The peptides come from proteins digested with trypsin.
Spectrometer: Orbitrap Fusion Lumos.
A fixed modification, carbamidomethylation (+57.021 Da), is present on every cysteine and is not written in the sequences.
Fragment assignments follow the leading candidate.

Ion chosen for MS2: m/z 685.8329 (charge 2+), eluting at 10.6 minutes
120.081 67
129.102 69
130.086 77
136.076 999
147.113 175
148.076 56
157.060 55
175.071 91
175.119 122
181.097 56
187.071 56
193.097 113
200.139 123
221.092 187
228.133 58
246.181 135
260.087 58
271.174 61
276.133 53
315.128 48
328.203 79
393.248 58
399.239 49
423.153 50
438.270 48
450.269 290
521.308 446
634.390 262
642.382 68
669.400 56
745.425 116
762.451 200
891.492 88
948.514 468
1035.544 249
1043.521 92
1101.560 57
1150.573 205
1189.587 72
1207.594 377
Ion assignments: [(147.113, "y1"), (246.181, "y2"), (393.248, "y3"), (450.269, "y4"), (521.308, "y5"), (634.390, "y6"), (762.451, "y7"), (891.492, "y8"), (948.514, "y9"), (1035.544, "y10"), (1150.573, "y11"), (1207.594, "y12"), (221.092, "b2"), (423.153, "b4"), (129.102, "y1-H2O"), (130.086, "y1-NH3"), (745.425, "y7-NH3"), (1189.587, "y12-H2O"), (193.097, "a2"), (187.071, "internal-GE"), (260.087, "internal-GDS"), (276.133, "internal-AGF"), (315.128, "internal-GEQ"), (120.081, "Imm-F"), (136.076, "Imm-Y")]
Candidate sequences:
1) YGDSGEQIAGFVK - 0.99
Elemental formula: C61H91N15O21; Calculated monoisotopic mass: 1369.6514 Da; Error: -0.1 ppm; Cleavages seen: 12 of 12; Observed mass: 1369.651 Da; Stretches of unproven order: none